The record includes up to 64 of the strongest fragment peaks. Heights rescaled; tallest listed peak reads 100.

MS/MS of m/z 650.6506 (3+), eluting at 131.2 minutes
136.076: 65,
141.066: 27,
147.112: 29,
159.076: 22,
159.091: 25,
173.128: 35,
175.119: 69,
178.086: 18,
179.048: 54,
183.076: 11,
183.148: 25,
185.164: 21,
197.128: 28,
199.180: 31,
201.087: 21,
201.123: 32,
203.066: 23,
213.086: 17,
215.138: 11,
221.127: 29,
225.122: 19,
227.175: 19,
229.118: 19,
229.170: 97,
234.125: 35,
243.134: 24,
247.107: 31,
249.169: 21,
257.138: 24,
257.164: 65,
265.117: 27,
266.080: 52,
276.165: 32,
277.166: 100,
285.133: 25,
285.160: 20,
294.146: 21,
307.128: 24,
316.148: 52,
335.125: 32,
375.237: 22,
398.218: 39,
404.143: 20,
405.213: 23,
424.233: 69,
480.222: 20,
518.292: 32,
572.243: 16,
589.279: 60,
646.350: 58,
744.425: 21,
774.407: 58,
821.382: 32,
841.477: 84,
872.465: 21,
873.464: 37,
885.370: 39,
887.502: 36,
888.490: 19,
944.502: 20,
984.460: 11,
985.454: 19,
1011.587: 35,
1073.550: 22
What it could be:
- EYEAELEAQLQQIETR [good, 90%]
Chemical formula: C83H132N22O32 | Error: -4.0 ppm | Share of listed intensity explained: 20% | Cleavages seen: 7 of 15 | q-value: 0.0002 | From protein: Nuclear distribution protein nudE homolog 1 (Nde1, Q9CZA6) | Protein positions: 45-60 | Protein's organism: Mus musculus | Observed mass: 1948.930 Da
Identified fragments: 175.119 = y1, 276.165 = y2, 405.213 = y3, 518.292 = y4, 646.350 = y5, 774.407 = y6, 887.502 = y7, 404.143 = b3-H2O, 265.117 = a2, 136.076 = imm(Y)

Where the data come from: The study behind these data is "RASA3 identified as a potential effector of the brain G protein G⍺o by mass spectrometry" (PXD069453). Sampled organism(s): Mus musculus. The digest was prepared with trypsin. Acquired on Q Exactive Plus.